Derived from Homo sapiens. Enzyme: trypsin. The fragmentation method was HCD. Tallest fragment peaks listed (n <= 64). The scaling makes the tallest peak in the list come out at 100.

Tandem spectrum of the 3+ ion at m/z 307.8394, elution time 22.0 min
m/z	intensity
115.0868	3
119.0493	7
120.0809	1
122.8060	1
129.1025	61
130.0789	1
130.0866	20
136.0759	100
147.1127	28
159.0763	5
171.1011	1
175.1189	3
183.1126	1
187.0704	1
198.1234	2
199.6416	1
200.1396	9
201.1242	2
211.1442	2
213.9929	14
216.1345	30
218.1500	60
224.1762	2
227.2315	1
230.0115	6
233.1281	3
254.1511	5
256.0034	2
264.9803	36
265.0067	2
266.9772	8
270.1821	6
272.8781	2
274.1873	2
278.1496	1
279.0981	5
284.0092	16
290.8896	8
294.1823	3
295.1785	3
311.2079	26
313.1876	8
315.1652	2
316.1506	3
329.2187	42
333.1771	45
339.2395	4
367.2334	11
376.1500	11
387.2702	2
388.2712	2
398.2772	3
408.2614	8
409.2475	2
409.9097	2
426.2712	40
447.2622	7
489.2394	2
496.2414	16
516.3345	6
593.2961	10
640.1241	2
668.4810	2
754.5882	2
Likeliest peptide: SKIPYDAK (almost certain)
Elemental formula: C42H68N10O13; Calculated mass: 920.4967 Da; Mass error: -0.4 ppm; Matched intensity: 75%; Observed mass: 920.496 Da; Order not fixed by the main ion series: S1-K2
Labelled peaks: 129.10 is y1-H2O, 130.09 is y1-NH3, 136.08 is imm(Y), 147.11 is y1, 159.08 is int(DA-CO), 187.07 is int(DA), 198.12 is b2-H2O, 200.14 is y2-H2O, 201.12 is y2-NH3, 211.14 is int(IP), 216.13 is b2, 218.15 is y2, 279.10 is int(YD), 311.21 is b3-H2O, 315.17 is y3-H2O, 316.15 is y3-NH3, 329.22 is b3, 333.18 is y3, 339.24 is int(KIP), 376.15 is int(PYD), 398.28 is a4, 408.26 is b4-H2O, 409.25 is b4-NH3, 426.27 is b4, 496.24 is y4, 593.30 is y5